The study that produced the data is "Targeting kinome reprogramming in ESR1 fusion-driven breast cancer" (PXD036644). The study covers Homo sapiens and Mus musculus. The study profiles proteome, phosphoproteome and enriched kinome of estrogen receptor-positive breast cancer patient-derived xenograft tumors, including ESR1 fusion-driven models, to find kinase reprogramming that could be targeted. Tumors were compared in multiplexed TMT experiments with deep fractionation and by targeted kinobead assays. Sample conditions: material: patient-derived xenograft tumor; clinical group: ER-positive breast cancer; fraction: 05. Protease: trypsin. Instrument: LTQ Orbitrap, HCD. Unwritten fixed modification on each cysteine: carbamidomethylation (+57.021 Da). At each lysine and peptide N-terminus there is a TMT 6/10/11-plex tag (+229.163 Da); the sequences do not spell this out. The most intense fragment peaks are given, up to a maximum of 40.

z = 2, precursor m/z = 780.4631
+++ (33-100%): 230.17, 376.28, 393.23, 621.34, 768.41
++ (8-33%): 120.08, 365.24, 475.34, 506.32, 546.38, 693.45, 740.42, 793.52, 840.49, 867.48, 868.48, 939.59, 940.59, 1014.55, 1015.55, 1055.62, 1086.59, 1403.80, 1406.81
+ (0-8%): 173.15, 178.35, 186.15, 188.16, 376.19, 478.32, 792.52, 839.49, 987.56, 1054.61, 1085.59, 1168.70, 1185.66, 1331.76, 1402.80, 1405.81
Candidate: YLDFVFAVK
ID confidence: 99%
Other possibilities: none in contention
PTMs: only the fixed ones
Chemical formula: C72[13C]8H120N12[15N]2O17
Precursor mass error: -3.1 ppm
Explained intensity: 73%
Backbone bonds with an ion: 8 of 8
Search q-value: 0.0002
Source protein: Lysosome-associated membrane glycoprotein 2 (LAMP2, P13473)
Residues: 281-289
Taxon: Homo sapiens
Neutral mass: 1558.912 Da
Peak assignments:
  376.28 y1
  475.34 y2
  546.38 y3
  693.45 y4
  792.52 y5
  939.59 y6
  1054.61 y7
  393.23 b1
  506.32 b2
  621.34 b3
  768.41 b4
  867.48 b5
  1014.55 b6
  1085.59 b7
  365.24 a1
  478.32 a2
  740.42 a4
  839.49 a5
  376.19 internal LDF
  120.08 immonium F
  230.17 whole tag